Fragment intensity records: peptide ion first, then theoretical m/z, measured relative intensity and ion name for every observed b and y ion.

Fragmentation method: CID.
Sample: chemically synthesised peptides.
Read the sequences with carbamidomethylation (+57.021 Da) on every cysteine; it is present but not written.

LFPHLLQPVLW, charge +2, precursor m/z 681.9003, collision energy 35
205.097	9	y1
261.160	3	b2
318.181	41	y2
473.779	2	b8^2
495.271	2	b4
514.302	98	y4
523.313	29	b9^2
551.824	14	y9^2
579.855	67	b10^2
608.355	7	b5
625.358	3	y10^2
642.361	20	y5
721.440	26	b6
755.445	2	y6
849.498	100	b7
868.529	1	y7
946.551	1	b8
1045.619	49	b9
1102.641	13	y9
1158.703	34	b10

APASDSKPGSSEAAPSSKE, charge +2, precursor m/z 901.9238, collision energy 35
276.155	1	y2
327.166	2	b4
363.187	3	y3
406.201	2	b9^2
442.193	16	b5
450.219	2	y4
529.225	13	b6
547.272	41	y5
573.767	2	y12^2
618.309	9	y6
657.320	36	b7
681.331	12	y14^2
689.346	11	y7
764.350	1	b17^2
782.360	17	y16^2
818.389	10	y8
828.397	25	b18^2
866.405	11	y18^2
985.458	2	b11
992.453	2	y10
1049.475	1	y11
1114.501	6	b12
1146.527	100	y12
1185.538	11	b13
1256.575	64	b14
1274.622	6	y13
1361.654	28	y14
1440.660	3	b16
1476.681	3	y15
1527.692	3	b17
1563.713	4	y16
1634.750	2	y17

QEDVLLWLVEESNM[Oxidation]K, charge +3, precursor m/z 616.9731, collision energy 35
204.599	2	y3^2
248.115	6	y4^2
294.148	10	y2
373.135	8	b3
377.158	6	y6^2
408.191	69	y3
426.692	44	y7^2
472.204	12	b4
483.234	23	y8^2
495.223	46	y4
576.274	31	y9^2
585.288	29	b5
624.266	35	y5
632.816	6	y10^2
689.358	19	y11^2
698.372	54	b6
738.892	17	y12^2
753.308	100	y6
796.405	10	y13^2
852.377	88	y7
860.927	6	y14^2
884.451	87	b7
965.461	12	y8
997.535	42	b8
1096.604	12	b9